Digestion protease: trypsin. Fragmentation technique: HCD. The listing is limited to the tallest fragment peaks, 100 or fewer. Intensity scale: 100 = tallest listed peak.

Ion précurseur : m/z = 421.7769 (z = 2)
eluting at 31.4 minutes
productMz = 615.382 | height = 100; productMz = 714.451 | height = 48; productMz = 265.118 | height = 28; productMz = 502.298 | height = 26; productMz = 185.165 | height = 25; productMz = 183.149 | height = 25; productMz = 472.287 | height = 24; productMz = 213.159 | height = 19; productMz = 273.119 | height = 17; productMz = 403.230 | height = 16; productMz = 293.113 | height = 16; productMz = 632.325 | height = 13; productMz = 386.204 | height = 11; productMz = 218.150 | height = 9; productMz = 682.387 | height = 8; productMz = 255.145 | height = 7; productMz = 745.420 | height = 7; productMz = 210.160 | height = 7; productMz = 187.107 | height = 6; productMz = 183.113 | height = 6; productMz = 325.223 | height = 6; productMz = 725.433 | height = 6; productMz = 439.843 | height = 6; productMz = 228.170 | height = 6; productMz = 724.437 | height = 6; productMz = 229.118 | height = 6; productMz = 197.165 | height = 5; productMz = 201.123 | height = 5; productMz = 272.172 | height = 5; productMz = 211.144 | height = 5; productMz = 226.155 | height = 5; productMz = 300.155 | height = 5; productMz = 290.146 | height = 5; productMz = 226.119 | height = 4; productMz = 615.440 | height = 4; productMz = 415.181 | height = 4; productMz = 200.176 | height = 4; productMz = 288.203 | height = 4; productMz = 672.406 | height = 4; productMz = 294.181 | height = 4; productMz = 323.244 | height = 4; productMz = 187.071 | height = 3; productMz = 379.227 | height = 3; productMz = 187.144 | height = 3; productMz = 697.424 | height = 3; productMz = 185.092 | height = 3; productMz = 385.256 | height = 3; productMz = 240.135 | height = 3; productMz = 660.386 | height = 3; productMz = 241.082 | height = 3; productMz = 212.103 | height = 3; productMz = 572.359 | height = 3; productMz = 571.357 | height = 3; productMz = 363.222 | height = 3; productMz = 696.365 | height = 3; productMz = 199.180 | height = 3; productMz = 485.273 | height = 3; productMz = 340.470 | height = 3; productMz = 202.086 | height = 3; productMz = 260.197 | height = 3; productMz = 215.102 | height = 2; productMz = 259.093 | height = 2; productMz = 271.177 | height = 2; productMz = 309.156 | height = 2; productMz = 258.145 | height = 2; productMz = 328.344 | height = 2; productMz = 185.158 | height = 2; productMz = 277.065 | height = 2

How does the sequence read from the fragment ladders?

The 2+ precursor at m/z 421.7769 corresponds to a neutral mass of 841.539 Da.

Starting from water plus a proton (19.018), the y series reads from the C-terminus:
y2 290.146: +271.128 = maybe D + R; order not shown
y3 403.230: +113.084 = L/I
y4 502.298: +99.068 = V
y5 615.382: +113.084 = L/I
y6 714.451: +99.069 = V
The last y ion falls 128.10 short of MH+, which corresponds to K

Together the steps give KVLVL<271.128>, with each open stretch written as its mass. Any L could be I.

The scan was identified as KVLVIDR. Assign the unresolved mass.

DR weighs 271.128, for the gap of 271.128.
The whole peptide comes to 841.539 Da, against 841.539 measured.

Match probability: 0.99
What each peak is: y2 290.146, y3 403.230, y4 502.298, y5 615.382, y6 714.451, b2 228.170, y2-NH3 273.119, y3-NH3 386.204, y4-NH3 485.273, y6-NH3 697.424, b2-H2O 210.160, b2-NH3 211.144, b3-H2O 323.244, a2 200.176, int. VL-CO 185.165, int. ID-CO 201.123, int. VL 213.159, int. ID 229.118